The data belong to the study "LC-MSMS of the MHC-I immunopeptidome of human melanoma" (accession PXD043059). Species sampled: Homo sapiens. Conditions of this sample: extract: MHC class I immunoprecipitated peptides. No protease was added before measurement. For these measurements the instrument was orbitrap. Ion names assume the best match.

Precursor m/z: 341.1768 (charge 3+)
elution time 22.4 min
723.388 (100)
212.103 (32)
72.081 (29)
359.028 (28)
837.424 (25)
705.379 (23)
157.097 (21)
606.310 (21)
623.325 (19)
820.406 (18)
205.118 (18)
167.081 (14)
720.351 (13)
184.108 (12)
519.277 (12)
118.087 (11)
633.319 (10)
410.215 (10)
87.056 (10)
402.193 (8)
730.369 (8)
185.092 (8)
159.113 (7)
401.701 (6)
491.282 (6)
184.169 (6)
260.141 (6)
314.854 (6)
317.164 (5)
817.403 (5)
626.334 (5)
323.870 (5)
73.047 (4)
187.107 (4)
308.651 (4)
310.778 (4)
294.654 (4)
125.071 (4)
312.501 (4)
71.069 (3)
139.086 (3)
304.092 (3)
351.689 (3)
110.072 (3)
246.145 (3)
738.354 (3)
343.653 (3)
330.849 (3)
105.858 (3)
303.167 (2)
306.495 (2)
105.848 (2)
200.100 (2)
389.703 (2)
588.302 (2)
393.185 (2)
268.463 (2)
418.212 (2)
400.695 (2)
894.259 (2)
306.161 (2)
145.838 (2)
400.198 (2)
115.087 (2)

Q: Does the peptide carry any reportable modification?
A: None to report.

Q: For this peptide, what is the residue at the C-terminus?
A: Valine, symbol V.

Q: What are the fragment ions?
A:
118.09 y1+ +V
205.12 y2+ +S
200.10 y4++ +GH
626.33 y6+ +AR
723.39 y7+ +P
837.42 y8+ +N
185.09 b2+ +SP
623.33 b6+
817.40 b8+ +GH
187.11 y2-H2O+
705.38 y7-H2O+
820.41 y8-NH3+
410.22 y8-H2O++
167.08 b2-H2O+
400.20 b8-H2O++
400.70 b8-NH3++
157.10 a2+
184.11 internal PN-CO
212.10 internal PN
519.28 internal PARGH
606.31 internal PARGHS
72.08 V immonium
87.06 N immonium
110.07 H immonium

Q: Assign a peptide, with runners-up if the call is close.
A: SPNPARGHSV
Conf.: high

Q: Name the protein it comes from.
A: Myc proto-oncogene protein (MYC, P01106), residues 176 to 185.

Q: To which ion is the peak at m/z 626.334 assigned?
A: The signal at m/z 626.334 is annotated y6+: the last 6 residues (ARGHSV), charge 1+.